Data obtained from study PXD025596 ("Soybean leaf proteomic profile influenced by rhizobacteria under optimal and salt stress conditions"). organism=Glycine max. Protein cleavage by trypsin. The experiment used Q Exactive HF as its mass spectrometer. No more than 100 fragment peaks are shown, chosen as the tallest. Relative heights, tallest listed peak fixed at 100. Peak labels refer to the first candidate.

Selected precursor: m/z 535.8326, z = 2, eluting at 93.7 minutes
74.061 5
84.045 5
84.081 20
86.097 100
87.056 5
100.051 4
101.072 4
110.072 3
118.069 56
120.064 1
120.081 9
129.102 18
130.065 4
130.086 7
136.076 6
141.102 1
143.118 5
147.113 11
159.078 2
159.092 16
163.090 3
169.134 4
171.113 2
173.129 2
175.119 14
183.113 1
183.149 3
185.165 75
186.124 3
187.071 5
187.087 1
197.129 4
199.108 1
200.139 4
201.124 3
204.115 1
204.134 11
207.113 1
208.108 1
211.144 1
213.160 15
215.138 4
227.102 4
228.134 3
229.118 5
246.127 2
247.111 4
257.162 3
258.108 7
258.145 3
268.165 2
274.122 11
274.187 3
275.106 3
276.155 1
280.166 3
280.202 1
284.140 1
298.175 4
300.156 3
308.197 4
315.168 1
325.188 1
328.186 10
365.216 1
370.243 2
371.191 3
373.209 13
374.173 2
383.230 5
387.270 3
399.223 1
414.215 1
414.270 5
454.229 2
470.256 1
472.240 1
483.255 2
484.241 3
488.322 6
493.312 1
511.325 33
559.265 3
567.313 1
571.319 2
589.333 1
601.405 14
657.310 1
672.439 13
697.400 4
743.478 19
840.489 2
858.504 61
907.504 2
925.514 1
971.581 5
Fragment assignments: 74.061 (imm(T)), 86.097 (imm(L/I)), 175.119 (y1), 185.165 (a2), 187.071 (DA internal), 197.129 (LT-H2O internal), 201.124 (ID-CO internal), 213.160 (b2), 215.138 (LT internal), 229.118 (ID internal), 257.162 (y2-NH3), 258.108 (DAA internal), 274.187 (y2), 300.156 (IDA internal), 328.186 (b3), 370.243 (y3-NH3), 371.191 (IDAA internal), 387.270 (y3), 399.223 (b4), 470.256 (b5), 488.322 (y4), 601.405 (y5), 672.439 (y6), 743.478 (y7), 840.489 (y8-H2O), 858.504 (y8), 971.581 (y9)
Proposed sequence: VIDAALTLVR (very strong)
Modified residues: none | Monoisotopic mass: 1069.6495 Da | Precursor error: +1.0 ppm | Matched intensity: 52% | Bond coverage: 9 of 9 | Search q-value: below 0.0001 | Measured neutral mass: 1069.651 Da | Order taken from the database: none